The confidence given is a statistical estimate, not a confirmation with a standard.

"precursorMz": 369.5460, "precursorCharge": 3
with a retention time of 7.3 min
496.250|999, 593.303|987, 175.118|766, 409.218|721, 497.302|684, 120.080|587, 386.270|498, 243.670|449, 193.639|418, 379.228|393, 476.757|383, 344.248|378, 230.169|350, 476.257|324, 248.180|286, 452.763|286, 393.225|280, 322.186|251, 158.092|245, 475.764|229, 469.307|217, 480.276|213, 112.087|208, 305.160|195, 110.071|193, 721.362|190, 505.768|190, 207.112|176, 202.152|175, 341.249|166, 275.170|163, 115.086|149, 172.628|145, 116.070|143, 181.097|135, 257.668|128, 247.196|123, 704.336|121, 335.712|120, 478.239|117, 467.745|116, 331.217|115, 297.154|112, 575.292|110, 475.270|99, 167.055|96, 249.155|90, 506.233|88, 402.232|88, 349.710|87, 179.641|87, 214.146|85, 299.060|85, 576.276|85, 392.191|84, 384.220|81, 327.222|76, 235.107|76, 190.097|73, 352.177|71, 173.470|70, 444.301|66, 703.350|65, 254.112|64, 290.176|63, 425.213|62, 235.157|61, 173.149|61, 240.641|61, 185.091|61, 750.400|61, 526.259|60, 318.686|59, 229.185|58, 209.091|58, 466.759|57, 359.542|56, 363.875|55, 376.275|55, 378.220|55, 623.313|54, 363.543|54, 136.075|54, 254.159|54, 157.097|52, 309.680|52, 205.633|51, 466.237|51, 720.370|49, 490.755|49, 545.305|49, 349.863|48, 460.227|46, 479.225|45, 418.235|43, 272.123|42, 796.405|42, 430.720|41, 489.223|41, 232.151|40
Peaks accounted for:
496.250,y4
593.303,y5
175.118,y1
409.218,y3
497.302,b2-NH3
120.080,imm(F)
386.270,b1
193.639,b1++
230.169,cleaved tag
393.225,b5++
322.186,y2
158.092,y1-NH3
112.087,imm(R-NH3)
305.160,y2-NH3
721.362,y6
207.112,int(SF-CO)
257.668,b2++
704.336,y6-NH3
478.239,y4-H2O
297.154,y5++
575.292,y5-H2O
249.155,b2-NH3++
349.710,b4++
576.276,y5-NH3
392.191,y3-NH3
384.220,b5-H2O++
235.107,int(SF)
352.177,y6-H2O++
703.350,y6-H2O
254.112,int(PSS-H2O)
185.091,int(PS)
466.759,b6++
363.875,precursor-H2O+++ 13C
363.543,precursor-H2O+++
157.097,int(PS-CO)
479.225,y4-NH3
272.123,int(PSS)
Suggested sequence: (+229.16)-RQPSSFR (0.99)
Modified residues: a TMT 6/10/11-plex tag on the N-terminus; Precursor error: -3.0 ppm; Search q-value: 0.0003; Source protein: GST C-terminal domain-containing protein (CTHT_0030670, G0S446); Species: Chaetomium thermophilum

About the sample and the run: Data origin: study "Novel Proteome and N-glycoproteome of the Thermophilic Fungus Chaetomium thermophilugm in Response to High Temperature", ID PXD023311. The biological material was derived from Thermochaetoides thermophila. Proteins were cut into peptides with trypsin. Spectra were acquired by HCD fragmentation; the instrument was Q Exactive Plus.